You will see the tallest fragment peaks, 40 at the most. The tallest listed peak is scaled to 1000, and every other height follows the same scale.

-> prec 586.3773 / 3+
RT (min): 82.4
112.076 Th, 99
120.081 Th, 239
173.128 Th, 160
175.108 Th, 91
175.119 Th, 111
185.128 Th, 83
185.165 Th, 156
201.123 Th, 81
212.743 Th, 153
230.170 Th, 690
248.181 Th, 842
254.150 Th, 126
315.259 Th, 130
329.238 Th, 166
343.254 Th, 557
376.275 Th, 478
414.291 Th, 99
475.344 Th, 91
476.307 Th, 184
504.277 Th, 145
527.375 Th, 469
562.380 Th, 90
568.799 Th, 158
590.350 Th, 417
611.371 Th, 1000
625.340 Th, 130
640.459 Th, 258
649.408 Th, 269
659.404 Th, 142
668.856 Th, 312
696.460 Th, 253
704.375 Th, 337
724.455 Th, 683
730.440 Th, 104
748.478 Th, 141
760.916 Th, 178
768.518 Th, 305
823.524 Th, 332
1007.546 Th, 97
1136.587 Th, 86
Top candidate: [TMT6plex]-LALIQLQVSSVK[TMT6plex]
Certainty: 99%
Runners-up: none found
Formula: C75[13C]8H147N17[15N]2O21 | Theoretical neutral mass: 1756.1228 Da | Bonds covered: 10 of 11 | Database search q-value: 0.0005 | Protein match: Omega-amidase NIT2 (NIT2, A0A9L0TJV1) | Neutral mass: 1756.110 Da
Peak annotations:
112.076 Th, 99 "n/a"
120.081 Th, 239 "n/a"
173.128 Th, 160 "n/a"
175.108 Th, 91 "n/a"
175.119 Th, 111 "n/a"
185.128 Th, 83 "n/a"
185.165 Th, 156 "n/a"
201.123 Th, 81 "n/a"
212.743 Th, 153 "n/a"
230.170 Th, 690 "tag ion"
248.181 Th, 842 "n/a"
254.150 Th, 126 "n/a"
315.259 Th, 130 "a1"
329.238 Th, 166 "n/a"
343.254 Th, 557 "b1"
376.275 Th, 478 "y1"
414.291 Th, 99 "b2"
475.344 Th, 91 "y2"
476.307 Th, 184 "n/a"
504.277 Th, 145 "n/a"
527.375 Th, 469 "b3"
562.380 Th, 90 "y3"
568.799 Th, 158 "n/a"
590.350 Th, 417 "n/a"
611.371 Th, 1000 "n/a"
625.340 Th, 130 "n/a"
640.459 Th, 258 "b4"
649.408 Th, 269 "y4"
659.404 Th, 142 "n/a"
668.856 Th, 312 "n/a"
696.460 Th, 253 "n/a"
704.375 Th, 337 "n/a"
724.455 Th, 683 "n/a"
730.440 Th, 104 "n/a"
748.478 Th, 141 "y5"
760.916 Th, 178 "n/a"
768.518 Th, 305 "b5"
823.524 Th, 332 "n/a"
1007.546 Th, 97 "n/a"
1136.587 Th, 86 "n/a"

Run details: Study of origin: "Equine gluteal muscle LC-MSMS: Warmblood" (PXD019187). The material is from Equus caballus. Digestion: trypsin. Run on Q Exactive HF.